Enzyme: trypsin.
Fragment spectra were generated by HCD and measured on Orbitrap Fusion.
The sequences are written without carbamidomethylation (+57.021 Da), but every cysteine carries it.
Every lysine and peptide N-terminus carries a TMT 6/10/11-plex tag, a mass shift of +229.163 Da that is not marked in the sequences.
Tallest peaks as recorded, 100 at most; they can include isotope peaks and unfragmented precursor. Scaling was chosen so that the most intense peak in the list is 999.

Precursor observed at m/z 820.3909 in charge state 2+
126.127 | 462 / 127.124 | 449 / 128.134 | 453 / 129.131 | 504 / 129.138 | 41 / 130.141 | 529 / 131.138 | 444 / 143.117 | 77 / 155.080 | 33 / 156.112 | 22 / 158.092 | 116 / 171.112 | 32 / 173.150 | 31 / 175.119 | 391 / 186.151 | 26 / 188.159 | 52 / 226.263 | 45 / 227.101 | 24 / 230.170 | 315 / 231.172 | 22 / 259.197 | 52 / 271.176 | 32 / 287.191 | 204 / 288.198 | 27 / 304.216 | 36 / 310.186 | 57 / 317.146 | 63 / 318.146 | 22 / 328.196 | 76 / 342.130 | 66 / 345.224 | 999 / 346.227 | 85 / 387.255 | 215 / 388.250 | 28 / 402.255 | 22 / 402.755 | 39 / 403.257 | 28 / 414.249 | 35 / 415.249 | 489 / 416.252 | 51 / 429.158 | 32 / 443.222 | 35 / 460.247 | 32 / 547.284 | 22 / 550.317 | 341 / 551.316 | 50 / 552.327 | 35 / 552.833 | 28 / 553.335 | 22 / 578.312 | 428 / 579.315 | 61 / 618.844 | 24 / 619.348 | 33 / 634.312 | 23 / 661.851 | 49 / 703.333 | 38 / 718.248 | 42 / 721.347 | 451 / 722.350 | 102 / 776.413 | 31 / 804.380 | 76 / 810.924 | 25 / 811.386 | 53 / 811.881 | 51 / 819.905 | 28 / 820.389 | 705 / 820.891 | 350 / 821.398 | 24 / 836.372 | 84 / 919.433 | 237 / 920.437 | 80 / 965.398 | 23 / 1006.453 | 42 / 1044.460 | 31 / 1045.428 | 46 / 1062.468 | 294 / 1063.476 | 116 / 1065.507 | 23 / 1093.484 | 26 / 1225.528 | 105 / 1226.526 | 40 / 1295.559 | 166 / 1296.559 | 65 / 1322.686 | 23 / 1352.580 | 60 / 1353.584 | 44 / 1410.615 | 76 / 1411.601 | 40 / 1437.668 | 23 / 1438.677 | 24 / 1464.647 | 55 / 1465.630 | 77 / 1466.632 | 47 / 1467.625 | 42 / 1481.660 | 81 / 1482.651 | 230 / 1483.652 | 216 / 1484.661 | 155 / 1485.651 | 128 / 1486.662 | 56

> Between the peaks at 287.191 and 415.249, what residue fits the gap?
The two peaks differ by 128.058; this matches glutamine (Q), residue mass 128.059.

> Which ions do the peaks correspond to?
175.119 y1, 288.198 y2, 345.224 y3, 460.247 y4, 547.284 y5, 634.312 y6, 721.347 y7, 836.372 y8, 1062.468 y10, 1225.528 y11, 287.191 b1, 415.249 b2, 578.312 b3, 919.433 b6, 1093.484 b8, 1295.559 b10, 1352.580 b11, 158.092 y1-NH3, 271.176 y2-NH3, 328.196 y3-NH3, 443.222 y4-NH3, 703.333 y7-H2O, 1044.460 y10-H2O, 1045.428 y10-NH3, 259.197 a1, 387.255 a2, 550.317 a3, 1065.507 a8, 811.386 precursor-H2O 2+, 820.389 precursor 2+, 143.117 internal-GL-CO, 171.112 internal-GL, 227.101 internal-PE, 342.130 internal-PED, 429.158 internal-PEDS, 230.170 cleaved tag, 126.127 tag reporter, 127.124 tag reporter, 128.134 tag reporter, 129.131 tag reporter, 129.138 tag reporter, 130.141 tag reporter, 131.138 tag reporter, 231.172 cleaved tag iso1, 346.227 y3 iso1, 416.252 b2 iso1, 551.316 a3 iso1, 579.315 b3 iso1, 722.350 y7 iso1, 811.881 precursor-H2O 2+ iso1, 820.891 precursor 2+ iso1, 821.398 precursor 2+ iso2, 920.437 b6 iso1, 1063.476 y10 iso1, 1226.526 y11 iso1, 1296.559 b10 iso1, 1353.584 b11 iso1

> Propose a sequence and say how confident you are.
- GQYPEDSSSDGLR (very high, 99%)

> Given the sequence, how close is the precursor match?
The calculated value is m/z 820.3917, and the resulting error is -1.0 ppm.

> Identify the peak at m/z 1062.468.
The peak at m/z 1062.468 is y10: the last 10 residues (PEDSSSDGLR), charge 1+.

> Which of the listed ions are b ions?
b1, b2, b3, b6, b8, b10 and b11.